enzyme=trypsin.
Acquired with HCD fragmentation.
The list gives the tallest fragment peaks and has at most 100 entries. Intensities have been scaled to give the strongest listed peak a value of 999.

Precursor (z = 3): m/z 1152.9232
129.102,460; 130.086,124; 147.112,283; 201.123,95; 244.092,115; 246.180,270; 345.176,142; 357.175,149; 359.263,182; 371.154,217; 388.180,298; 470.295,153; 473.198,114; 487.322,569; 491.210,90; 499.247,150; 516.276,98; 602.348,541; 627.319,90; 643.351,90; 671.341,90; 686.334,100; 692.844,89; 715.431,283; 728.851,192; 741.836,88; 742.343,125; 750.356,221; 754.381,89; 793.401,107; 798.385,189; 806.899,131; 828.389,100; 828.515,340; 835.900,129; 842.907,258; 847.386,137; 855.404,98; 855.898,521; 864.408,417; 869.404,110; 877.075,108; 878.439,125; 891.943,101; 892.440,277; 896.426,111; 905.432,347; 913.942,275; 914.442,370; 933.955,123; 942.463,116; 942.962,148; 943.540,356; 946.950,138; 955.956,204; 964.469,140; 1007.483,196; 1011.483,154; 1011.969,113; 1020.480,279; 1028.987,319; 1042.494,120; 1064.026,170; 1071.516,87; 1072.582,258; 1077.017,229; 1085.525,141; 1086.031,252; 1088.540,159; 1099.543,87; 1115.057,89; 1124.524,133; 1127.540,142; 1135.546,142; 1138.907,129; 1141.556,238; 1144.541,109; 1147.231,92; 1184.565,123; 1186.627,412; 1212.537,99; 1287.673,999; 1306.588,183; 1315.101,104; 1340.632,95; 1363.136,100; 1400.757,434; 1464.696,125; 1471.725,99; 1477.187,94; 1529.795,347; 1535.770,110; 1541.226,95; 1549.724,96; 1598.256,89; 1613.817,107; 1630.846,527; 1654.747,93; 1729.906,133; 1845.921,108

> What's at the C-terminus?
Residue: lysine (K).

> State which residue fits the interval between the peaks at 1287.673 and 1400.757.
The peaks are 113.084 apart, matching leucine or isoleucine (L/I) with residue mass 113.084.

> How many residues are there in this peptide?
29 residues.

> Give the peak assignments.
* 129.10 = y1-H2O
* 130.09 = y1-NH3
* 147.11 = y1
* 201.12 = int(VT)
* 244.09 = int(NE)
* 246.18 = y2
* 345.18 = int(TDK)
* 357.18 = int(LDQ)
* 359.26 = y3
* 371.15 = b3-NH3
* 388.18 = b3
* 470.30 = y4-NH3
* 487.32 = y4
* 499.25 = b4-NH3
* 516.28 = b4
* 602.35 = y5
* 692.84 = b11++
* 715.43 = y6
* 741.84 = b12-NH3++
* 742.34 = b12-NH3++ iso1
* 750.36 = b12++
* 754.38 = int(PRQEDK)
* 798.39 = b13-NH3++
* 806.90 = b13++
* 828.52 = y7
* 855.40 = b14-H2O++
* 855.90 = b14-NH3++
* 864.41 = b14++
* 905.43 = b15-NH3++
* 913.94 = b15++
* 914.44 = b15++ iso1
* 943.54 = y8
* 955.96 = b16-NH3++
* 964.47 = b16++
* 1020.48 = b17-NH3++
* 1028.99 = b17++
* 1072.58 = y9
* 1077.02 = b18-NH3++
* 1085.53 = b18++
* 1086.03 = y19-NH3++
* 1124.52 = b9-NH3
* 1127.54 = b19-NH3++
* 1141.56 = b9
* 1147.23 = prec-NH3+++
* 1184.57 = b20-NH3++
* 1186.63 = y10
* 1287.67 = y11
* 1306.59 = b22-NH3++
* 1315.10 = b22++
* 1363.14 = b23-NH3++
* 1400.76 = y12
* 1477.19 = b25-NH3++
* 1529.80 = y13
* 1541.23 = b26-NH3++
* 1549.72 = b26++
* 1613.82 = y14-NH3
* 1630.85 = y14
* 1729.91 = y15

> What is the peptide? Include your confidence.
(+43.01)-KTDKPRQEDKDDLDVTELTNEDLLDQLVK - firm, 99%

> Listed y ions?
y1, y2, y3, y4, y5, y6, y7, y8, y9, y10, y11, y12, y13, y14 and y15.

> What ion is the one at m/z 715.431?
The peak at m/z 715.431 is assigned to y6, which represents the last 6 residues (LDQLVK), charge 1+.

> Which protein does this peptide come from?
Lamina-associated polypeptide 2, isoform alpha (TMPO, P42166), residues 98 to 126.

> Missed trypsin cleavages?
Missed after K1, R6 and K10; count 3.